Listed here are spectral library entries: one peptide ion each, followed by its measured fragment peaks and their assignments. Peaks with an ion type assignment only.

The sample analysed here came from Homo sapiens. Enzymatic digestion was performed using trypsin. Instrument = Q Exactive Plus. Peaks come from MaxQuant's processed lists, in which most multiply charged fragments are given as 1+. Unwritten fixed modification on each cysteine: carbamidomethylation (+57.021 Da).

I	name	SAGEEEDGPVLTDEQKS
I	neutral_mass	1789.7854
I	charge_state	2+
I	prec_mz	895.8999
m/z        norm. int. ion
131.082    11         a2+
159.076    14         b2+
187.071    29         int GE
216.098    15         b3+
234.145    35         y2+
241.083    4          int EE-H2O
258.108    3          int EQ
259.092    6          int EE
316.113    13         int GEE
317.145    10         a4+
327.130    12         b4-H2O+
344.191    4          y3-H2O+
345.140    23         b4+
345.177    4          y3-NH3+
362.205    13         y3+
374.118    2          int EED
456.174    13         b5-H2O+
474.183    18         b5+
491.244    15         y4+
585.215    14         b6-H2O+
603.223    14         b6+
606.275    34         y5+
700.245    4          b7-H2O+
707.321    100        y6+
718.250    20         b7+
775.267    8          b8+
803.385    3          y7-NH3+
820.403    88         y7+
886.887    8          p-H2O++
943.394    4          a10+
953.382    10         b10-H2O+
971.396    19         b10+
1016.534   32         y9+
1066.474   4          b11-H2O+
1073.548   79         y10+
1084.471   21         b11+
1188.573   51         y11+
1299.598   4          y12-H2O+
1317.615   48         y12+
1429.597   3          b14+
1446.660   26         y13+
1614.702   5          y15-H2O+
1632.709   16         y15+
Reliability: 99%

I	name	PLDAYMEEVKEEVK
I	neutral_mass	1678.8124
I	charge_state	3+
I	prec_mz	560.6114
m/z        norm. int. ion
102.055    15         imm(E)
104.053    8          imm(M)
129.102    32         y1-H2O+
130.086    17         y1-NH3+
136.076    19         imm(Y)
147.113    26         y1+
183.149    53         a2+
201.125    3          int LD-CO
211.144    20         b2+
229.119    3          int LD
246.181    25         y2+
326.171    12         b3+
350.134    10         int DAY
366.219    5          y6++
397.208    6          b4+
632.363    9          y5+
668.829    7          y11-H2O++
717.821    7          b12++
731.433    5          y6+
860.461    5          y7+
989.500    21         y8+
1120.542   7          y9+
1283.614   10         y10+
1469.679   89         y12+
1582.758   38         y13+
1679.818   100        p+
Reliability: 99%